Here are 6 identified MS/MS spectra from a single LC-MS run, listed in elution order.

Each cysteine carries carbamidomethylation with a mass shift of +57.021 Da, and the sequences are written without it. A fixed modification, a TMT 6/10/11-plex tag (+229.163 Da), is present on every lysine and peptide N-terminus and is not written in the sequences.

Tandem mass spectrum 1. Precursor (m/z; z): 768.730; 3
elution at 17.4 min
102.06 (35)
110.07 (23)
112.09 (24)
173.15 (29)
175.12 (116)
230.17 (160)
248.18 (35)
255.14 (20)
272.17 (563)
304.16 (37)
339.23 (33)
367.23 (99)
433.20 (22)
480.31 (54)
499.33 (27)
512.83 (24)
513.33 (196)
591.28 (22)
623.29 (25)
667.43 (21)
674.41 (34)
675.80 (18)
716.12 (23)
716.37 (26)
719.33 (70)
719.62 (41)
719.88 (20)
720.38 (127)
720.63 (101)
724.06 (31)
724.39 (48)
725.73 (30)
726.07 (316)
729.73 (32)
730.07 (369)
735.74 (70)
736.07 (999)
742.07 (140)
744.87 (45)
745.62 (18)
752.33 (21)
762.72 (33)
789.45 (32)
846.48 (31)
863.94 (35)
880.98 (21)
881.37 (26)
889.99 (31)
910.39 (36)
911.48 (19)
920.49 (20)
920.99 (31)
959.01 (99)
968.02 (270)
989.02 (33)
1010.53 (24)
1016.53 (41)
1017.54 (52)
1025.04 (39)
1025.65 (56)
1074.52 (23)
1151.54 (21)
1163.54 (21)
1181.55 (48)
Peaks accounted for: 175.12 is y1, 272.17 is y2, 367.23 is b1, 480.31 is b2, 1025.65 is b5, 513.33 is b5++, 674.41 is b8++, 789.45 is b10++, 846.48 is b11++, 889.99 is b12++, 255.14 is y2-NH3, 1181.55 is y11-H3PO4, 591.28 is y11-H3PO4++, 863.94 is y14-H3PO4++, 920.49 is y15-H3PO4++, 880.98 is b12-H2O++, 968.02 is b14-H3PO4++, 339.23 is a1, 736.07 is parent-H3PO4+++, 762.72 is parent-H2O+++, 102.06 is Imm-E, 110.07 is Imm-H, 112.09 is Imm-R-NH3, 230.17 is cleaved tag, 920.99 is y15-H3PO4++ M+1
Top hit: HLSTKPPQTENSSS(ph)PR
Confidence: 90%
Also possible: HLSTKPPQTENS(ph)SSPR (confidence 5%)
Chemical formula: C89[13C]8H161N26[15N]2O34P
Monoisotopic mass: 2303.1677 Da
Cleavages seen: 9 of 15
Species: Danio rerio
Order not fixed by the main ion series: S3-K5, P6-Q8, T9-E10, S13-S14

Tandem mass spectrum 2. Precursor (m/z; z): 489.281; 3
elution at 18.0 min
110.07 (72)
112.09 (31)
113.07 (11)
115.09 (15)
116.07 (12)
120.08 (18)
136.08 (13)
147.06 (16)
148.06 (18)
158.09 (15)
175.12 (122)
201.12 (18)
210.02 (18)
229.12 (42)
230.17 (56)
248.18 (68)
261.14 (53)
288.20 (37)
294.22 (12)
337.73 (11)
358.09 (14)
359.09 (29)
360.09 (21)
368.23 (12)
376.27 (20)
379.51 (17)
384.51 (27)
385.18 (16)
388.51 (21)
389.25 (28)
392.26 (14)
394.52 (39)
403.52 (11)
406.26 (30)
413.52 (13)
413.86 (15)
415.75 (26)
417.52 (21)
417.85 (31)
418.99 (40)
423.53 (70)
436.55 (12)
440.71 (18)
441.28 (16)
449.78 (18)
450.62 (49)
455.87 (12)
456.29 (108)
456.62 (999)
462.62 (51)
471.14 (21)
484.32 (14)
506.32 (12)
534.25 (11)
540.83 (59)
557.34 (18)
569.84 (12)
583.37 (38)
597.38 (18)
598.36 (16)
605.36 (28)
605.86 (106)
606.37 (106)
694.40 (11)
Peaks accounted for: 175.12 is y1, 288.20 is y2, 294.22 is b1++, 337.73 is b2++, 406.26 is b3++, 449.78 is b4++, 506.32 is b5++, 158.09 is y1-NH3, 557.34 is y5-H3PO4, 694.40 is y6-H3PO4, 540.83 is b6-H3PO4++, 456.62 is parent-H3PO4+++, 201.12 is int. SL, 110.07 is Imm-H, 112.09 is Imm-R-NH3, 230.17 is cleaved tag
Top hit: KSHSLS(ph)IR
Confidence: 95%
Chemical formula: C55[13C]8H111N16[15N]2O19P
Monoisotopic mass: 1464.8220 Da
Cleavages seen: 7 of 7
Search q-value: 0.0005
Species: Danio rerio
Order not fixed by the main ion series: none

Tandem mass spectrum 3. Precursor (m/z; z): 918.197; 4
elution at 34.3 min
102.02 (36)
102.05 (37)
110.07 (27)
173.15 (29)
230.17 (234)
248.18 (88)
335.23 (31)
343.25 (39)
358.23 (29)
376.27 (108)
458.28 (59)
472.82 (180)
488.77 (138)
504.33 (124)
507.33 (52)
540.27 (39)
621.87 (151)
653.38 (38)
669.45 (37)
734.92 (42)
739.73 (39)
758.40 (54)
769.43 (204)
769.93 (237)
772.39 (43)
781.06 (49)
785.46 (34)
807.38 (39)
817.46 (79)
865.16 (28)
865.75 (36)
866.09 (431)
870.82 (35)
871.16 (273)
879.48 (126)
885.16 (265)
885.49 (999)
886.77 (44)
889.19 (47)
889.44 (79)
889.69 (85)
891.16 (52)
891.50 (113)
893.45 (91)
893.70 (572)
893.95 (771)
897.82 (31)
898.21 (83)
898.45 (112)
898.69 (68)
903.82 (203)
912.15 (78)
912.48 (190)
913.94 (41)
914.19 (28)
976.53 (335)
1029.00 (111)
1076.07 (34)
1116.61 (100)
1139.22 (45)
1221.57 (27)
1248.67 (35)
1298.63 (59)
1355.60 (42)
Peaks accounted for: 376.27 is y1, 653.38 is y3, 976.53 is y6, 488.77 is y6++, 807.38 is y11++, 772.39 is y15+++, 358.23 is b1, 1355.60 is b10, 1029.00 is b14++, 781.06 is b17+++, 758.40 is y11-H3PO4++, 1298.63 is b19-H3PO4++, 893.70 is parent-H3PO4++++, 913.94 is parent-NH3++++, 230.17 is cleaved tag, 893.95 is parent-H3PO4++++ M+1, 914.19 is parent-NH3++++ M+1
Top hit: QCYGNLTSSDKQTDAGRWS(ph)PPENYK
Confidence: 90%
Chemical formula: C147[13C]12H245N39[15N]3O53PS
Monoisotopic mass: 3668.7539 Da
Cleavages seen: 7 of 24
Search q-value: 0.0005
Species: Danio rerio
Order not fixed by the main ion series: C2-D10, K11-D14, A15-R17, W18-S19, P20-E22, N23-Y24

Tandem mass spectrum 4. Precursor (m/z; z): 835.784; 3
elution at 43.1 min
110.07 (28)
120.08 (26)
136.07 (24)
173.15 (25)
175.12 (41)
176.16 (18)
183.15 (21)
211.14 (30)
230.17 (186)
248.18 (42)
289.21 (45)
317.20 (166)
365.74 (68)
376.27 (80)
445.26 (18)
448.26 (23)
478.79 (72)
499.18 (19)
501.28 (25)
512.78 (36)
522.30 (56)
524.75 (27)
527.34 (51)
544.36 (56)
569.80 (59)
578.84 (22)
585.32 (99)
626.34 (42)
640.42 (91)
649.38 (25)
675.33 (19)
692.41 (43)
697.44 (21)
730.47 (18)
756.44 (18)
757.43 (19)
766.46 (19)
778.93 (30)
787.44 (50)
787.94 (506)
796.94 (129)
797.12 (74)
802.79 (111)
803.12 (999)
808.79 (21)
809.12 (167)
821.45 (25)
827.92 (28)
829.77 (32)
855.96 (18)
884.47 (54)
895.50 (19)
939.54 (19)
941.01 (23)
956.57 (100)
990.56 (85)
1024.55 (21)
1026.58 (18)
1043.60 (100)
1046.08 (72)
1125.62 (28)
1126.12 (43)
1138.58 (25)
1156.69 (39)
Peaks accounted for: 175.12 is y1, 730.47 is y4, 365.74 is y4++, 956.57 is y6, 478.79 is y6++, 1043.60 is y7, 522.30 is y7++, 1156.69 is y8, 578.84 is y8++, 692.41 is y10++, 821.45 is y12++, 317.20 is b1, 527.34 is b3, 640.42 is b4, 697.44 is b5, 939.54 is y6-NH3, 1026.58 is y7-NH3, 855.96 is y13-H3PO4++, 884.47 is y14-H3PO4++, 941.01 is y15-H3PO4++, 1046.08 is y17-H3PO4++, 766.46 is b6-H3PO4, 895.50 is b7-H3PO4, 1024.55 is b8-H3PO4, 1138.58 is b9-H3PO4, 289.21 is a1, 803.12 is parent-H3PO4+++, 829.77 is parent-H2O+++, 183.15 is int. PL-CO, 211.14 is int. PL, 230.17 is cleaved tag
Top hit: SPLIGS(ph)EENLLSPETPKR
Confidence: 99%
Chemical formula: C101[13C]8H184N25[15N]2O37P
Monoisotopic mass: 2504.3293 Da
Cleavages seen: 11 of 17
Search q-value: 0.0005
Species: Danio rerio
Order not fixed by the main ion series: P2-L3, N9-L10, P13-E14, T15-K17

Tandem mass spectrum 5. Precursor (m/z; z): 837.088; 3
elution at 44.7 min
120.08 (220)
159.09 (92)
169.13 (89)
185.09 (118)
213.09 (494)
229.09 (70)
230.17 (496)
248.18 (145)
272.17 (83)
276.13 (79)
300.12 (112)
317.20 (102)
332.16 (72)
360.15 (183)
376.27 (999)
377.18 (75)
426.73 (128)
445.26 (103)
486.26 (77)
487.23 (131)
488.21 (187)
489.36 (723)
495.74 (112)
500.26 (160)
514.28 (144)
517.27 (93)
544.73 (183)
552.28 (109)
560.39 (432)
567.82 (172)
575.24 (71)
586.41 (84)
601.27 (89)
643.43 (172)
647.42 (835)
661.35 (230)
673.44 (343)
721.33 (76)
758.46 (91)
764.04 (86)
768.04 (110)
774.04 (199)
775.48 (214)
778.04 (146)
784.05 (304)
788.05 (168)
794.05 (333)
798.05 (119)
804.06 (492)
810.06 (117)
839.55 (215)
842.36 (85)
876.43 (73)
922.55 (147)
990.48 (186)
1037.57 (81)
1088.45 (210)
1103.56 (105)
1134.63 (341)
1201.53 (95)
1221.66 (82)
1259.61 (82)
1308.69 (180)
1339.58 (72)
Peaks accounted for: 376.27 is y1, 489.36 is y2, 560.39 is y3, 647.42 is y4, 775.48 is y5, 922.55 is y6, 1037.57 is y7, 1134.63 is y8, 567.82 is y8++, 1221.66 is y9, 1308.69 is y10, 317.20 is b1, 445.26 is b2, 1088.45 is b7, 1201.53 is b8, 758.46 is y5-NH3, 514.28 is b3-H3PO4, 661.35 is b4-H3PO4, 842.36 is b5-H2O, 876.43 is b6-H3PO4, 990.48 is b7-H3PO4, 1103.56 is b8-H3PO4, 185.09 is int. SP, 213.09 is int. PD, 229.09 is int. NN, 276.13 is int. FQ, 300.12 is int. SPD, 360.15 is int. PDF, 488.21 is int. PDFQ, 575.24 is int. PDFQS, 120.08 is Imm-F, 230.17 is cleaved tag
Top hit: SQS(ph)FTNNISSPDFQSALK
Confidence: 98%
Chemical formula: C101[13C]8H172N25[15N]2O38P
Monoisotopic mass: 2508.2303 Da
Cleavages seen: 13 of 17
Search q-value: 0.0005
Species: Danio rerio
Order not fixed by the main ion series: S3-N7

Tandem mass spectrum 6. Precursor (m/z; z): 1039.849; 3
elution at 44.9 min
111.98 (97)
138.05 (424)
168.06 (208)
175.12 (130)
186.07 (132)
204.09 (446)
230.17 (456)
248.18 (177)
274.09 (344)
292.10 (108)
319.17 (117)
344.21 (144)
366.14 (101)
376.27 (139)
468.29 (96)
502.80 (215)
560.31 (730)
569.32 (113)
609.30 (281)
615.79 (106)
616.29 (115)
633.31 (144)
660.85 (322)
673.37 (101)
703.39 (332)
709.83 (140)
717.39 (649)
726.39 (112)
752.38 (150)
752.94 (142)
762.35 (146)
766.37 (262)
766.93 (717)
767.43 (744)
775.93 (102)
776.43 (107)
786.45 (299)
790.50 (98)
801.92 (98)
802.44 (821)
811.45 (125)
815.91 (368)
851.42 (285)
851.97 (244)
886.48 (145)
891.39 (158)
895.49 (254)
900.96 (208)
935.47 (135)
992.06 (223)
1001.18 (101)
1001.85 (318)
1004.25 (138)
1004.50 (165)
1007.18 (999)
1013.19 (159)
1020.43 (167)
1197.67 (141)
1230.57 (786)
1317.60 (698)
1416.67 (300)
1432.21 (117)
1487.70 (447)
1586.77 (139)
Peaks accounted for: 175.12 is y1, 319.17 is y3, 633.31 is y5, 762.35 is y6, 891.39 is y7, 1020.43 is y8, 1230.57 is y10, 615.79 is y10++, 1317.60 is y11, 1416.67 is y12, 1487.70 is y13, 1586.77 is y14, 344.21 is b1, 468.29 is b4++, 609.30 is b6++, 709.83 is b8++, 766.37 is b9++, 815.91 is b10++, 851.42 is b11++, 900.96 is b12++, 502.80 is b5-H3PO4++, 660.85 is b8-H3PO4++, 717.39 is b9-H3PO4++, 766.93 is b10-H3PO4++, 802.44 is b11-H3PO4++, 851.97 is b12-H3PO4++, 895.49 is b13-H3PO4++, 935.47 is b13-H2O++, 1007.18 is parent-H3PO4+++, 230.17 is cleaved tag, 616.29 is y10++ M+1, 767.43 is b10-H3PO4++ M+1
Top hit: NFSKS(ph)DSNLVAVSPIEEEQWGSR
Confidence: 90%
Also possible: NFS(ph)KSDSNLVAVSPIEEEQWGSR (confidence 10%)
Chemical formula: C127[13C]8H212N33[15N]2O47P
Monoisotopic mass: 3116.5222 Da
Cleavages seen: 15 of 22
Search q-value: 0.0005
Species: Danio rerio
Order not fixed by the main ion series: F2-K4, S5-D6, S7-N8, P14-I15, Q19-W20, G21-S22

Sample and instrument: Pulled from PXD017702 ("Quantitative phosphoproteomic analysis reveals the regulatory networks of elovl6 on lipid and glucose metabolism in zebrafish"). Sample: Danio rerio. Sample details: material: liver; extract: IMAC phosphopeptide enrichment; tmt mix: wild type and elovl6 knockout livers. The protein sample was treated with trypsin for digestion. Spectra were acquired by HCD fragmentation; the instrument was Q Exactive Plus.